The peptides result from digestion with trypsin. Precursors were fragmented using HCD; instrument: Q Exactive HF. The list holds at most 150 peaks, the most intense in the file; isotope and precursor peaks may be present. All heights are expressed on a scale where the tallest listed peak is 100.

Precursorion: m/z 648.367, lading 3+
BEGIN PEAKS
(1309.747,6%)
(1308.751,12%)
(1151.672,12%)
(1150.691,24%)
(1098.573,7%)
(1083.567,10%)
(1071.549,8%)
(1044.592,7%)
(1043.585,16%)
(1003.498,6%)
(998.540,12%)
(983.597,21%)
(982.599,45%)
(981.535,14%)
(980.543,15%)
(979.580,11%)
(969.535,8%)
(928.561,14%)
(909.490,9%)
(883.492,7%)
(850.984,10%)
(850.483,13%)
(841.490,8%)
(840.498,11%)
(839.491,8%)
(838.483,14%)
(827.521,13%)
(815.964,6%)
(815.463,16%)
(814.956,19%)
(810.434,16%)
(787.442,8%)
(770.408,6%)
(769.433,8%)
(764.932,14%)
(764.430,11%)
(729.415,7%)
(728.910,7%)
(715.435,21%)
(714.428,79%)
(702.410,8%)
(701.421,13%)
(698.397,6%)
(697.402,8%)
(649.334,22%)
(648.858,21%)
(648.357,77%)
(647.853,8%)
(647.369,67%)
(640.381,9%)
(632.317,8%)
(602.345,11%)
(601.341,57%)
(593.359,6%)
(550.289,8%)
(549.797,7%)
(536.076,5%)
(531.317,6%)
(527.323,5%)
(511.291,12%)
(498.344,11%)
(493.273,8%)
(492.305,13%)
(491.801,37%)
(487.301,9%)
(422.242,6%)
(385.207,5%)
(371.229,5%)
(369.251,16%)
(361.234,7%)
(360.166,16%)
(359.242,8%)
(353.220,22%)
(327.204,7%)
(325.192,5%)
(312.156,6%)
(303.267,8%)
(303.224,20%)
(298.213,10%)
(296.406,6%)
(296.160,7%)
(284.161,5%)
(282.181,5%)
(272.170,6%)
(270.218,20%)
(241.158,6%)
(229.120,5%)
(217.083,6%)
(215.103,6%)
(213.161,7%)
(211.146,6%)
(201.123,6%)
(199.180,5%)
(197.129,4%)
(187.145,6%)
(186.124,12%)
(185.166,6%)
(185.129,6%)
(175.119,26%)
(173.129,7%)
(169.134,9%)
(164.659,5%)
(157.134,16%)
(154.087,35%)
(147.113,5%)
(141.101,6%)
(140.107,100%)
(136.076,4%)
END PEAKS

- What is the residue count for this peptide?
  A total of 17 residues.

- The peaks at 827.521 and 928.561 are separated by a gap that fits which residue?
  The spacing comes out at 101.040. That corresponds to threonine (T), residue mass 101.048.

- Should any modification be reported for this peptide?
  Yes, modified as follows: propionylation on K16.

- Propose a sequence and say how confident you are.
  QTGKTSIAIDTIINQK[+56.0262]R
Conf.: good, 90%

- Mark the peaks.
  175.119 [y1], 298.213 [int(IAI)], 359.242 [y2], 385.207 [b8-H2O(2+)], 487.301 [y3], 549.797 [b11-H2O(2+)], 550.289 [b11-NH3(2+)], 601.341 [y4], 602.345 [y4 iso1], 697.402 [y5-NH3], 698.397 [b7-H2O], 714.428 [y5], 715.435 [y5 iso1], 728.910 [b14(2+)], 729.415 [b14(2+) iso1], 764.932 [y13(2+)], 769.433 [b8-H2O], 770.408 [b8-NH3], 787.442 [b8], 827.521 [y6], 883.492 [b9-NH3], 928.561 [y7], 1043.585 [y8], 1044.592 [y8 iso1], 1098.573 [b11-H2O]

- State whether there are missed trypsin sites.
  Missed sites: 1, after K4.

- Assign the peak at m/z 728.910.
  You are looking at b14(2+) at m/z 728.910, which corresponds to the first 14 residues (QTGKTSIAIDTIIN), charge 2+.